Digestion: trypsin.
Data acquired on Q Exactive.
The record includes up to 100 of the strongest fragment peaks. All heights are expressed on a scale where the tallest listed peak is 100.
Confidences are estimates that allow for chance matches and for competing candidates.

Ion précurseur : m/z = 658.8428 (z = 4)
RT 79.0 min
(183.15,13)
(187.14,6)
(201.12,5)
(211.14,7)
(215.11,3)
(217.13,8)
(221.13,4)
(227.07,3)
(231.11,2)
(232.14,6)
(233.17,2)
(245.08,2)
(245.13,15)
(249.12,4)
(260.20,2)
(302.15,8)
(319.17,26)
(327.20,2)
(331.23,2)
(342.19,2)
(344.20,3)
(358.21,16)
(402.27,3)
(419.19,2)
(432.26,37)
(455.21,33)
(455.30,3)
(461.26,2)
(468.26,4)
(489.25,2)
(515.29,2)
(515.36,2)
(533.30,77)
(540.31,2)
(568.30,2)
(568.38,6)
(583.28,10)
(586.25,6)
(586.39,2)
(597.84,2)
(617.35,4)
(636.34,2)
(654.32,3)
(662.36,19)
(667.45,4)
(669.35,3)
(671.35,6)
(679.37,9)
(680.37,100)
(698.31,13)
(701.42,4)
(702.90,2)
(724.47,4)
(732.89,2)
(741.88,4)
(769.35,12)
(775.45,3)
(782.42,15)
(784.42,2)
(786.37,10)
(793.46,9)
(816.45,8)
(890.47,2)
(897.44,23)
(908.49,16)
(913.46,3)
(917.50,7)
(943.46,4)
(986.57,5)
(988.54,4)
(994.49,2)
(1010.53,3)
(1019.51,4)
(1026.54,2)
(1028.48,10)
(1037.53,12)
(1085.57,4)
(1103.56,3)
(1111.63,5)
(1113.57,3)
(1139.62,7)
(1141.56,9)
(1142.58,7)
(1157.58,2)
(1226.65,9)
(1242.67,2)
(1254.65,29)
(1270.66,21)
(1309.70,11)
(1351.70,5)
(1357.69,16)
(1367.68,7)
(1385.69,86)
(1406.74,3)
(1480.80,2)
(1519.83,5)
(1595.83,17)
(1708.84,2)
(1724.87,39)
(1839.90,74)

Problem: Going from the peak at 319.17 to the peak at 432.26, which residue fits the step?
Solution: Gap of 113.09 observed, consistent with residue mass 113.08 for leucine or isoleucine (L/I).

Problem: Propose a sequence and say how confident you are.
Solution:
1) DPVRDDAKPFLMPIEDIFTISGR [0.99]

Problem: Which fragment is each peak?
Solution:
mz,ion
680.37,y6
1385.69,b12
533.30,y5
1839.90,b16
1724.87,b15
432.26,y4
455.21,internal PIED
1254.65,b11
319.17,y3
897.44,b8
662.36,y6-H2O
1595.83,b14
358.21,internal PFL
1357.69,a12
908.49,y8
245.13,internal PF
183.15,internal PI-CO
698.31,b6
769.35,b7
1037.53,y9
583.28,b5
1141.56,b10
793.46,y7
1226.65,a11
302.15,y3-NH3
217.13,internal PF-CO
211.14,internal PI
1367.68,b12-H2O
232.14,y2
201.12,internal IS
741.88,b13²⁺
468.26,b4
221.13,internal FT-CO
1019.51,y9-H2O
249.12,internal FT
775.45,y7-H2O
227.07,internal ED-H2O
654.32,internal PVRDDA
1113.57,a10
215.11,y2-NH3
231.11,internal FT-H2O
489.25,internal PFLM
994.49,b9
890.47,y8-H2O
515.29,y5-H2O
245.08,internal ED
342.19,internal LMP
568.30,internal PIEDI

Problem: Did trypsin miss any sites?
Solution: Yes: after R4 (1 in all).

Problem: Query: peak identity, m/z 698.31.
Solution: Peak at m/z 698.31, assigned b6: the first 6 residues (DPVRDD), charge 1+.

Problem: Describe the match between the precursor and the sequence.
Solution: The deviation from the calculated m/z of 658.8414 is +2.1 ppm.

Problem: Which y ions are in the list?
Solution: y2, y3, y4, y5, y6, y7, y8 and y9.